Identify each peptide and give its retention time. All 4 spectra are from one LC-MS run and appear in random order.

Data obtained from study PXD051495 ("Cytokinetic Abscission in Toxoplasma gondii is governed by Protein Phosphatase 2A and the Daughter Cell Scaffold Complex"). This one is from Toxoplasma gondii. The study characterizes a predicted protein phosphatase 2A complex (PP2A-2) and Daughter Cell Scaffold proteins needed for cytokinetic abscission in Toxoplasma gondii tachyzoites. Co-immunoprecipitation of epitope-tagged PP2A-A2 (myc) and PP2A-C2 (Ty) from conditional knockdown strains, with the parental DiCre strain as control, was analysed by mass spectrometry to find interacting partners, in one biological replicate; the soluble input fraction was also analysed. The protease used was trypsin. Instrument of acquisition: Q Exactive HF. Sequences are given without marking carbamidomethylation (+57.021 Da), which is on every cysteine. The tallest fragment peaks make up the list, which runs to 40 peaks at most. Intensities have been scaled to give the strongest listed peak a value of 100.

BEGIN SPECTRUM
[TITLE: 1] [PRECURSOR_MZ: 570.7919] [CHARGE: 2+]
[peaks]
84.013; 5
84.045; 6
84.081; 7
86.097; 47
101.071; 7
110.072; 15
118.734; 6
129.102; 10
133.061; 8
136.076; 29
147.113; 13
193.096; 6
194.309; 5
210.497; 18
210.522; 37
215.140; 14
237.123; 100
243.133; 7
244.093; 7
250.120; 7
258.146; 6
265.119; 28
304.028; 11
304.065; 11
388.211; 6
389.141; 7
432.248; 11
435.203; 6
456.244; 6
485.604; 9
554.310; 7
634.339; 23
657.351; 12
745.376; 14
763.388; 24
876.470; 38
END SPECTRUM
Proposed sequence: TYIETTGLDK (confidence 0.99)
Peak annotations:
- imm. E-H2O, 84.045
- imm. K-NH3, 84.081
- imm. L/I, 86.097
- y1-H2O, 129.102
- imm. Y, 136.076
- y1, 147.113
- int IE-CO, 215.140
- a2, 237.123
- int IE, 243.133
- y5-H2O 2+, 258.146
- b2, 265.119
- y4, 432.248
- y6, 634.339
- y7-H2O, 745.376
- y7, 763.388
- y8, 876.470
Eluted at 30.2 min

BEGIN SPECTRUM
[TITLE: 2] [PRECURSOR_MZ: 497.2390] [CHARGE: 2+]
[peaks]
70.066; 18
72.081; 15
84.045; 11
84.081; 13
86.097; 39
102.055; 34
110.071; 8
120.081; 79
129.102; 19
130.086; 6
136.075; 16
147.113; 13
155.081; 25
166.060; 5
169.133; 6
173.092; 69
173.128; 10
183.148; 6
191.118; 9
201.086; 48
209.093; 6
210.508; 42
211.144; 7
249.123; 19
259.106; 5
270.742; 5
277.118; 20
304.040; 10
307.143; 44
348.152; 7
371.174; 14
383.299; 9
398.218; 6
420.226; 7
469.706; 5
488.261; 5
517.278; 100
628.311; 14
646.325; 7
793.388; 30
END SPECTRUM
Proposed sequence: AEFEPLCK (confidence 0.99)
Peak annotations:
- imm. P, 70.066
- imm. E-H2O, 84.045
- imm. K-NH3, 84.081
- imm. L/I, 86.097
- imm. E, 102.055
- imm. F, 120.081
- y1-H2O, 129.102
- y1-NH3, 130.086
- y1, 147.113
- a2, 173.092
- int PL-CO, 183.148
- b2, 201.086
- int PL, 211.144
- int EF-CO, 249.123
- int EF-H2O, 259.106
- int EF, 277.118
- y2, 307.143
- b3, 348.152
- int PLC, 371.174
- y3, 420.226
- y4, 517.278
- y5-H2O, 628.311
- y5, 646.325
- y6, 793.388
Eluted at 32.0 min

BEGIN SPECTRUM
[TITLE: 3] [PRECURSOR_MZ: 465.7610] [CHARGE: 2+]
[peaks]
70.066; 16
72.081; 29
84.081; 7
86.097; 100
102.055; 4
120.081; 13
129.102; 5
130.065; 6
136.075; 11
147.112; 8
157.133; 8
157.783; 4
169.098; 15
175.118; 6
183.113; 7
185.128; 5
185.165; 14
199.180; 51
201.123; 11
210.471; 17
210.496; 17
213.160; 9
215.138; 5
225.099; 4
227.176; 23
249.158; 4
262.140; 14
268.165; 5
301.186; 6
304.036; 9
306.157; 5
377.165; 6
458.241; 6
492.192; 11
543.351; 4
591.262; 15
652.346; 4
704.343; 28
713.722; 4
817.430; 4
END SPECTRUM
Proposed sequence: LLLVDDDK (confidence 0.99)
Peak annotations:
- imm. V, 72.081
- imm. K-NH3, 84.081
- imm. L/I, 86.097
- y1-H2O, 129.102
- y1, 147.112
- int LV-CO, 185.165
- a2, 199.180
- int LV, 213.160
- b2, 227.176
- y2, 262.140
- y3, 377.165
- y4, 492.192
- y5, 591.262
- y6, 704.343
- y7, 817.430
Eluted at 38.8 min

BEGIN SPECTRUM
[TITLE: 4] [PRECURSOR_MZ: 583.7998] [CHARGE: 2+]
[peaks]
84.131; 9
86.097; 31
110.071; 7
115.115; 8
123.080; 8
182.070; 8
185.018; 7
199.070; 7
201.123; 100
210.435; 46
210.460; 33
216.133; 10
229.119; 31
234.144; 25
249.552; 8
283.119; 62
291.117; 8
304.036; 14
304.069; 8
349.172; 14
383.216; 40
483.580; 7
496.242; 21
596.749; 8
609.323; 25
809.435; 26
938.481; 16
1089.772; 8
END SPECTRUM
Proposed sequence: DLESILFDSK (confidence 0.99)
Peak annotations:
- imm. L/I, 86.097
- a2, 201.123
- y2-H2O, 216.133
- b2, 229.119
- y2, 234.144
- y3, 349.172
- y4, 496.242
- y5, 609.323
- y7, 809.435
- y8, 938.481
Eluted at 85.6 min